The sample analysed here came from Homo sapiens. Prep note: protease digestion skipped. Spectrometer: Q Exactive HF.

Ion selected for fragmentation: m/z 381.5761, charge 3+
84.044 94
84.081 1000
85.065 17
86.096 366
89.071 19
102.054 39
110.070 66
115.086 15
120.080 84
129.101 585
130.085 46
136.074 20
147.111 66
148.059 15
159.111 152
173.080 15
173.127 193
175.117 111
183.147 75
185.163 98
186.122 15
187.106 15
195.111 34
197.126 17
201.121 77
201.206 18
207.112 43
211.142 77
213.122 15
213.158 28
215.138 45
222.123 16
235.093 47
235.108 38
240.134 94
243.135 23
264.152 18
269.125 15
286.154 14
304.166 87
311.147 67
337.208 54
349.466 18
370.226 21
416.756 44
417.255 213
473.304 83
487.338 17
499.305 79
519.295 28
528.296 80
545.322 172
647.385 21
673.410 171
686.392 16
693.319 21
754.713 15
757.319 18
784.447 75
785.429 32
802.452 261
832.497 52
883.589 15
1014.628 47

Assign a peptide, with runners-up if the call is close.
- KVIEKQLER | confident

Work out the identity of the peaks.
imm E-H2O	84.044
imm K-NH3	84.081
imm L/I	86.096
imm E	102.054
y1	175.117
b2-NH3	211.142
y4-H2O^2+	264.152
y2-H2O	286.154
y2	304.166
y5^2+	337.208
y3	417.255
y8-NH3^2+	499.305
y4-NH3	528.296
y4	545.322
y5	673.410
y6-H2O	784.447
y6-NH3	785.429
y6	802.452
y8	1014.628

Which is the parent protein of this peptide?
STING ER exit protein (STEEP1, Q9H5V9), residues 183 to 191.

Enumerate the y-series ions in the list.
y1, y2, y3, y4, y5, y6 and y8.

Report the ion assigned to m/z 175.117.
What appears at m/z 175.117 is y1, namely the last residue (R), charge 1+.